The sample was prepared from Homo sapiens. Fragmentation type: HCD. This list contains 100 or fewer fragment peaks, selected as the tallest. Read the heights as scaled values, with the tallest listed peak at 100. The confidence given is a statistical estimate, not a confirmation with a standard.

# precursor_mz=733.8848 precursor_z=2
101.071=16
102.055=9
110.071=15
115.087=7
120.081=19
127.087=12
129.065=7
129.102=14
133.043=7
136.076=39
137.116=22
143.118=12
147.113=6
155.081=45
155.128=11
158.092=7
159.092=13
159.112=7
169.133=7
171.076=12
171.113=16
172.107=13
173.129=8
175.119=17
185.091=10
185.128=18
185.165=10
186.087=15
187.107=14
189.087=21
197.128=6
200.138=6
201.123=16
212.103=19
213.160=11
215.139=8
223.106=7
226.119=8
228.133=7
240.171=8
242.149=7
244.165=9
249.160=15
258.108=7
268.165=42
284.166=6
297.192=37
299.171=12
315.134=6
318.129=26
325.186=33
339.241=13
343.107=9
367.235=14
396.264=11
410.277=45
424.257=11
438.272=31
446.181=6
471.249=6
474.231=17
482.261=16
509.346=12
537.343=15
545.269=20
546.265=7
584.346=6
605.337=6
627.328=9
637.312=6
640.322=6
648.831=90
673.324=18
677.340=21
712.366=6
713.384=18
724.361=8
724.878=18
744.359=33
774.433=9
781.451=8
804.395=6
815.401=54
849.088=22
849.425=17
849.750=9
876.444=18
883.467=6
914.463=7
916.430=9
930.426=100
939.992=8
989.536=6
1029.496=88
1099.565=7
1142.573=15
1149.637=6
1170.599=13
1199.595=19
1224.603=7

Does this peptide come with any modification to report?
Modifications to report: none.

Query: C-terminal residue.
D = aspartate.

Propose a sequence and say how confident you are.
LGPGLVDAAQARPSD
Estimated confidence: 99%

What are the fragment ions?
101.071 imm. Q
127.087 internal-GP-CO
143.118 a_2
155.081 internal-GP
171.113 b_2
185.091 internal-PS
185.165 internal-LV-CO
212.103 internal-GPG
213.160 internal-LV
240.171 a_3
258.108 internal-DAA
268.165 b_3
297.192 a_4
318.129 y_3
325.186 b_4
367.235 internal-PGLV
410.277 a_5
438.272 b_5
474.231 y_4
482.261 internal-PGLVD
509.346 a_6
537.343 b_6
545.269 y_5
640.322 y_13-NH3²⁺
648.831 y_13²⁺
673.324 y_6
677.340 y_14²⁺
724.878 p-H2O²⁺
744.359 y_7
815.401 y_8
930.426 y_9
1029.496 y_10
1142.573 y_11
1149.637 b_12
1199.595 y_12